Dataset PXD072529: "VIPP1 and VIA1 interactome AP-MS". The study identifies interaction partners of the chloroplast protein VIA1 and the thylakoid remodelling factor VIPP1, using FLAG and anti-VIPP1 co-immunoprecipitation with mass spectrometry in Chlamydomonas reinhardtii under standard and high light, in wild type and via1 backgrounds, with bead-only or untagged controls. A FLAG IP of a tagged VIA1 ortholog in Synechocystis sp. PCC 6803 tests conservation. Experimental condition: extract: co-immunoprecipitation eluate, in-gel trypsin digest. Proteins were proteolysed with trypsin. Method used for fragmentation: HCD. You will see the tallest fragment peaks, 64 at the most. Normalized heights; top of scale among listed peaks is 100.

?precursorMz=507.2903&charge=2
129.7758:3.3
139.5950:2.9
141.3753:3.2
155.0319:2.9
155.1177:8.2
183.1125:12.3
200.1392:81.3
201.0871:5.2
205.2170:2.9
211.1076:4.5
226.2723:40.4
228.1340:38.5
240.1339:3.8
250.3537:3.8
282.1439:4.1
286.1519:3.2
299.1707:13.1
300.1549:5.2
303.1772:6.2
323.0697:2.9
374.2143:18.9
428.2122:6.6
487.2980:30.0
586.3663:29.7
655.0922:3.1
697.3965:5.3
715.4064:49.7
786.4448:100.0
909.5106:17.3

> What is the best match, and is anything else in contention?
NLAEVIAAGR
Assignment confidence: 99%
Other candidates: n/a

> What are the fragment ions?
200.1392: a_2, 201.0871: int. AE, 211.1076: b_2-NH3, 228.1340: b_2, 282.1439: b_3-NH3, 286.1519: y_3-NH3, 299.1707: b_3, 300.1549: int. AEV, 303.1772: y_3, 374.2143: y_4, 428.2122: b_4, 487.2980: y_5, 586.3663: y_6, 697.3965: y_7-H2O, 715.4064: y_7, 786.4448: y_8

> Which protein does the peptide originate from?
Uncharacterized protein (CHLRE_02g143050v5, A8J0R4, Chlamydomonas reinhardtii), residues 50 to 59.